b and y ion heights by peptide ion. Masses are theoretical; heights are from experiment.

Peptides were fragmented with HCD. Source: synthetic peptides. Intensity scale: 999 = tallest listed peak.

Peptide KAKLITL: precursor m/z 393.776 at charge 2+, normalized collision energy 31
132.102 759 y1
200.139 220 b2
233.150 999 y2
328.234 190 b3
441.318 250 b4
554.402 260 b5
587.413 80 y5
655.450 150 b6
658.450 180 y6

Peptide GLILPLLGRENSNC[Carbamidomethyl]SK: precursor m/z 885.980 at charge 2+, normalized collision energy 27
147.113 40 y1
171.113 60 b2
234.145 70 y2
284.197 739 b3
394.175 50 y3
397.281 110 b4
494.334 30 b5
508.218 30 y4
595.250 50 y5
607.418 60 b6
687.843 889 y12(2+)
709.293 30 y6
720.502 50 b7
744.385 460 y13(2+)
777.523 10 b8
800.927 150 y14(2+)
812.927 20 b15(2+)
838.336 10 y7
857.469 10 y15(2+)
933.624 10 b9
994.437 40 y8
1051.458 200 y9
1062.667 30 b10
1164.543 80 y10
1176.710 20 b11
1263.742 40 b12
1277.627 60 y11
1374.679 999 y12
1377.785 50 b13
1487.763 100 y13
1537.816 30 b14
1624.848 30 b15

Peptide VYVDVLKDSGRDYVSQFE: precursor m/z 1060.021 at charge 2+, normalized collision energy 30
263.139 999 b2
295.129 410 y2
423.187 150 y3
477.234 949 b4
510.219 170 y4
576.303 480 b5
689.387 170 b6
772.351 180 y6
805.415 190 b14(2+)
879.421 270 y15(2+)
912.960 420 b16(2+)
928.955 410 y16(2+)
986.494 400 b17(2+)
1010.487 320 y17(2+)
1187.533 490 y10
1302.560 699 y11
1430.655 679 y12
1543.739 420 y13

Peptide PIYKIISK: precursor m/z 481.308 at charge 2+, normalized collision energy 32
147.113 170 y1
211.144 440 b2
234.145 310 y2
347.229 210 y3
374.207 90 b3
376.239 30 y6(2+)
432.781 80 y7(2+)
460.313 180 y4
502.302 110 b4
588.408 180 y5
615.386 120 b5
728.471 80 b6
751.471 999 y6
815.503 40 b7
864.555 300 y7

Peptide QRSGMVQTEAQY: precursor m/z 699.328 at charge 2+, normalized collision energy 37
182.081 310 y1
285.167 140 b2
310.140 120 y2
330.168 100 b6(2+)
372.199 40 b3
381.177 30 y3
394.198 150 b7(2+)
429.220 60 b4
444.721 150 b8(2+)
509.243 30 b9(2+)
544.761 20 b10(2+)
560.261 629 b5
659.329 999 b6
787.388 739 b7
888.436 240 b8
1017.478 889 b9
1088.515 310 b10
1216.574 50 b11

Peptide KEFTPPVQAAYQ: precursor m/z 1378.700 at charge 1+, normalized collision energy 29
603.314 20 b5
776.394 20 y7
799.435 80 b7
873.446 999 y8
927.493 130 b8
974.494 60 y9
998.531 130 b9
1069.568 160 b10
1121.563 20 y10
1232.631 220 b11
1250.605 30 y11

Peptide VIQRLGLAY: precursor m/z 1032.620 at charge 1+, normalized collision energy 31
182.081 50 y1
213.160 160 b2
253.118 50 y2
341.218 350 b3
497.319 999 b4
536.308 70 y5
610.404 160 b5
667.425 130 b6
692.409 150 y6
780.509 250 b7
820.468 130 y7
851.546 659 b8

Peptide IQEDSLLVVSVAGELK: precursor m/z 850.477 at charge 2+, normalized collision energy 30
147.113 130 y1
242.150 769 b2
260.197 210 y2
371.193 170 b3
389.239 30 y3
446.261 270 y4
486.219 100 b4
517.298 380 y5
564.355 30 y11(2+)
573.251 150 b5
616.366 210 y6
686.336 200 b6
703.398 789 y7
799.420 80 b7
802.467 929 y8
898.488 30 b8
901.535 999 y9
1014.619 929 y10
1127.703 200 y11
1329.762 300 y13
1458.805 599 y14

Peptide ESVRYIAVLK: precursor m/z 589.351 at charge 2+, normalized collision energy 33
147.113 689 y1
217.082 10 b2
260.197 559 y2
359.265 70 y3
374.703 40 b6(2+)
410.222 110 b7(2+)
430.302 70 y4
459.756 20 b8(2+)
472.251 60 b4
481.313 10 y8(2+)
524.829 50 y9(2+)
543.386 20 y5
635.315 60 b5
706.450 30 y6
748.399 110 b6
819.436 769 b7
918.504 999 b8
1031.588 340 b9

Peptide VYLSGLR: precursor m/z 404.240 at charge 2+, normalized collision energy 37
175.119 350 y1
263.139 120 b2
288.203 20 y2
345.224 100 y3
432.257 559 y4
545.341 999 y5
708.404 380 y6

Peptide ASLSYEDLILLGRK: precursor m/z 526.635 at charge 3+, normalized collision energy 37
147.113 20 y1
159.076 230 b2
237.163 10 y4(2+)
272.160 10 b3
293.705 30 y5(2+)
303.214 30 y2
350.247 20 y6(2+)
360.235 400 y3
406.789 30 y7(2+)
464.303 30 y8(2+)
473.319 509 y4
528.824 90 y9(2+)
586.404 999 y5
610.356 110 y10(2+)
653.872 190 y11(2+)
699.488 549 y6
710.414 30 y12(2+)
812.572 240 y7
927.599 350 y8
1056.641 270 y9
1219.704 60 y10
1306.737 60 y11

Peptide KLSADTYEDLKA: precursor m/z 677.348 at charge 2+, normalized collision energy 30
218.150 999 y2
242.186 700 b2
329.218 100 b3
331.234 700 y3
400.255 100 b4
446.261 150 y4
515.282 200 b5
575.304 100 y5
616.330 150 b6
738.367 50 y6
779.393 150 b7
839.415 150 y7
908.436 150 b8
954.441 100 y8
1023.463 800 b9
1025.479 100 y9
1112.511 600 y10
1136.547 500 b10
1225.595 200 y11

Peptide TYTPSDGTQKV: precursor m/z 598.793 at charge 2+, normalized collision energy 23
246.181 40 y2
265.118 589 b2
366.166 380 b3
416.214 160 y8(2+)
466.738 470 y9(2+)
532.309 30 y5
540.254 20 b10(2+)
548.269 20 y10(2+)
647.336 20 y6
734.368 50 y7
831.421 999 y8
932.468 649 y9
951.405 20 b9